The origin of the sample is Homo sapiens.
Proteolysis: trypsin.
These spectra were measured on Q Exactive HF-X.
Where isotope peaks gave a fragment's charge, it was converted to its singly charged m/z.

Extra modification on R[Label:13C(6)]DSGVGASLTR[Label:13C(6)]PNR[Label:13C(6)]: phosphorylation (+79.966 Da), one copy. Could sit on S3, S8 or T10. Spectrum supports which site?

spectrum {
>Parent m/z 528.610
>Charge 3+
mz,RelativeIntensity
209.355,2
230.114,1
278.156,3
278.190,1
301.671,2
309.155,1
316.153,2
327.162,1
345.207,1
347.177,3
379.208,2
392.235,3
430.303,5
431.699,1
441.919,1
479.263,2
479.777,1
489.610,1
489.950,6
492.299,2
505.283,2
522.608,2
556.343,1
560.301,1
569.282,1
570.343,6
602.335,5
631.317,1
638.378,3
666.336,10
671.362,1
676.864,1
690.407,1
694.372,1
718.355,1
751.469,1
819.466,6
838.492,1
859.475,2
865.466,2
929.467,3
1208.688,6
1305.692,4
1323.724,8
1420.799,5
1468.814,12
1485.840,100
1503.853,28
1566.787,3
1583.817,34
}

The modified site is S3, giving R[Label:13C(6)]DS[Phospho]GVGASLTR[Label:13C(6)]PNR[Label:13C(6)]. Take y(9)++ at 492.299 and y(11)++ at 570.343: this evidence fits S3 and not S8. Agreement with y(9)++ at 492.299 and y(11)++ at 570.343 is found for S3 but not for T10.

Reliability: secure, 99%
Ions assigned:
mz,ion
1583.817,p+
1323.724,y(13)-H3PO4+
1208.688,y(12)-H3PO4+
570.343,y(11)++
1305.692,b(13)-H3PO4+
347.177,b(3)-H3PO4+
278.156,b(2)+
638.378,y(5)-NH3+
392.235,y(3)+
492.299,y(9)++
522.608,p-H2O+++
838.492,y(7)-NH3+
751.469,y(6)-NH3+
631.317,b(7)-H3PO4+
718.355,b(8)-H3PO4+